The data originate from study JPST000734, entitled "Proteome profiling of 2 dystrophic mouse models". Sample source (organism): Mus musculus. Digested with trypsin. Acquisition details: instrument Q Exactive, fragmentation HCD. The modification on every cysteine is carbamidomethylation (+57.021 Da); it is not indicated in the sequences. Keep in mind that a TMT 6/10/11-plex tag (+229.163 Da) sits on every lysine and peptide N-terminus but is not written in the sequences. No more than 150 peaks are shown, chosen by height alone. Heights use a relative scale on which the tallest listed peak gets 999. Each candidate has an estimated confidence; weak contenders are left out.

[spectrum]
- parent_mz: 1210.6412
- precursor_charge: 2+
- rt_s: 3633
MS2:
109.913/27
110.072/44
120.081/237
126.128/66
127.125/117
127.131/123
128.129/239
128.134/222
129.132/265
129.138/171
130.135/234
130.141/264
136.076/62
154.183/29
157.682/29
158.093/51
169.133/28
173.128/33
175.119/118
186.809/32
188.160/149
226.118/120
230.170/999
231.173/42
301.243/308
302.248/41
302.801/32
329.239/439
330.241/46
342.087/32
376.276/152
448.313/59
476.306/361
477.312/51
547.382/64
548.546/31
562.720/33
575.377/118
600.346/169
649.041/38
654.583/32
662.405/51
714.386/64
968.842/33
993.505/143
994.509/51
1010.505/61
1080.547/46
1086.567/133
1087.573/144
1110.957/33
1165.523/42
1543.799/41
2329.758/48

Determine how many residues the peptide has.
It has 19 residues.

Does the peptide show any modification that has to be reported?
No reportable modification.

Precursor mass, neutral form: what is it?
From (m/z − 1.00728) × 2 we get 2419.268 Da.

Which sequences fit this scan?
VFVSTDDLLDCLVNPQVTR (99%)

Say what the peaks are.
120.081 -> imm(F), 126.128 -> reporter ion, 127.125 -> reporter ion, 127.131 -> reporter ion, 128.129 -> reporter ion, 128.134 -> reporter ion, 129.132 -> reporter ion, 129.138 -> reporter ion, 130.135 -> reporter ion, 130.141 -> reporter ion, 158.093 -> y1-NH3, 175.119 -> y1, 226.118 -> PQ internal, 230.170 -> cleaved tag, 231.173 -> cleaved tag iso1, 301.243 -> a1, 302.248 -> a1 iso1, 329.239 -> b1, 330.241 -> b1 iso1, 448.313 -> a2, 476.306 -> b2, 477.312 -> b2 iso1, 547.382 -> a3, 575.377 -> b3, 600.346 -> y5, 662.405 -> b4, 714.386 -> y6, 993.505 -> b7, 994.509 -> b7 iso1, 1086.567 -> y9, 1087.573 -> y9 iso1